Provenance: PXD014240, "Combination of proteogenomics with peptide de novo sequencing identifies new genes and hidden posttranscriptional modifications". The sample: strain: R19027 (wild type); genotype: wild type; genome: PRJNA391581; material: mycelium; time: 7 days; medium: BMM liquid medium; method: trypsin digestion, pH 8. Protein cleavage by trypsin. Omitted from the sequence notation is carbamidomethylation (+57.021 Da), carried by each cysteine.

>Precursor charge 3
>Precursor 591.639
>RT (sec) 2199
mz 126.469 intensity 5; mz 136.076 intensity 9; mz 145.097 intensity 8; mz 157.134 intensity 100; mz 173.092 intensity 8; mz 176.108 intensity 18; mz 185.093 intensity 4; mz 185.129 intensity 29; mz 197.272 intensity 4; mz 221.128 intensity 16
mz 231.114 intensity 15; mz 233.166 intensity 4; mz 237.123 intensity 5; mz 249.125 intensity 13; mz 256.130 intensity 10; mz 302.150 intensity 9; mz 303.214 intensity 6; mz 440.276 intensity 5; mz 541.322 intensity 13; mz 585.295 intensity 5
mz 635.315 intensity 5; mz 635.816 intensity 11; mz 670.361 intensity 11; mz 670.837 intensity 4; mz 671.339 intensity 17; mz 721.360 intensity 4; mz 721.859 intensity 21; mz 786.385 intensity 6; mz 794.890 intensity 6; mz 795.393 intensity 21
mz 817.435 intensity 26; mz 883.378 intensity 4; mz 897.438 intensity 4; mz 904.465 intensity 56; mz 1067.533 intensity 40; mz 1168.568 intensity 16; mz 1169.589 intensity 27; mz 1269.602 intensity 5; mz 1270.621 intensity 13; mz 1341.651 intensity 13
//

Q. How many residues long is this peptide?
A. Its length is 15 residues.

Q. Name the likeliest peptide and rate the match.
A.
* ALFTATTYSFETHRK, 99%

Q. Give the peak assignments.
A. {"157.134": "a2", "904.465": "y7", "1067.533": "y8", "185.129": "b2", "817.435": "y6", "221.128": "int. FT-CO", "1168.568": "y9", "231.114": "int. FT-H2O", "541.322": "y4", "249.125": "int. FT", "670.361": "y5", "136.076": "imm(Y)", "173.092": "int. TA", "145.097": "int. TA-CO", "303.214": "y2", "794.890": "y13^2", "786.385": "y13-NH3^2", "440.276": "y3", "635.315": "y10^2", "1269.602": "y10", "721.360": "y12^2", "670.837": "y11^2"}